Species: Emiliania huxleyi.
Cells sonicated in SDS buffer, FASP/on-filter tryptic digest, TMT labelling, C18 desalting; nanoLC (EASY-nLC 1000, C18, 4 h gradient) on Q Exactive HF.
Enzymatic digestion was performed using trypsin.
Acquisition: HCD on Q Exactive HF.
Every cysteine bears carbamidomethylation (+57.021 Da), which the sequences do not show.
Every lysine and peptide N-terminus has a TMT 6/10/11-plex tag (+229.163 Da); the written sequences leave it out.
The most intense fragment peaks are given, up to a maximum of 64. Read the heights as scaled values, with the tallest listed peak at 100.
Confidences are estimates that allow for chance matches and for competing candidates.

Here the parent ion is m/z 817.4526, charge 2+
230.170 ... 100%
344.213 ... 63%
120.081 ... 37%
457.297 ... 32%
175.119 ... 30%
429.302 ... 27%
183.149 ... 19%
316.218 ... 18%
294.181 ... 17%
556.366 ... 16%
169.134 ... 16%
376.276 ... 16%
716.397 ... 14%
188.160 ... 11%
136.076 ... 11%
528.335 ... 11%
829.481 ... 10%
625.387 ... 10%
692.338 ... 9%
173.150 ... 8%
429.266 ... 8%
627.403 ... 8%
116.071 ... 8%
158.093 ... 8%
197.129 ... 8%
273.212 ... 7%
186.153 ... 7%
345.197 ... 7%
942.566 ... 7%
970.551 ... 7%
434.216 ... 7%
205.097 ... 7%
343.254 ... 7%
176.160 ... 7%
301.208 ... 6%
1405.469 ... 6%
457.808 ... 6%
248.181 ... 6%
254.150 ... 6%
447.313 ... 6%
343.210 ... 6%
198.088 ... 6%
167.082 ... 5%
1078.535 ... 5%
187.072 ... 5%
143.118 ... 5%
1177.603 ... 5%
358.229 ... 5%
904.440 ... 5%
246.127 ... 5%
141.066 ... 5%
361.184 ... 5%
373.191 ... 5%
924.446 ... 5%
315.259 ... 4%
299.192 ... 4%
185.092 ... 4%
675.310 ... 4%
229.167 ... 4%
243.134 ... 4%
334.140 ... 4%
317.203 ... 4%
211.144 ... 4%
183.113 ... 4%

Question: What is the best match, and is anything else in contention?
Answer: NIVCIIPSFGER (99%)

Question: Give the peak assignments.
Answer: {"120.081": "imm F", "158.093": "y1-NH3", "167.082": "PS-H2O internal", "175.119": "y1", "183.149": "IP-CO internal", "185.092": "PS internal", "187.072": "GE internal", "205.097": "FG internal", "211.144": "IP internal", "230.170": "cleaved tag", "316.218": "a1", "334.140": "FGE internal", "344.213": "b1", "361.184": "y3", "373.191": "IVC internal", "429.302": "a2", "457.297": "b2", "556.366": "b3", "675.310": "y6-NH3", "692.338": "y6", "716.397": "b4", "829.481": "b5", "942.566": "b6", "1078.535": "y9", "1177.603": "y10"}

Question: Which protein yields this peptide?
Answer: Cysteine synthase (EHUX00137_LOCUS46485, A0A7S3U072), residues 334 to 345.

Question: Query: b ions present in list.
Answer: b1, b2, b3, b4, b5 and b6.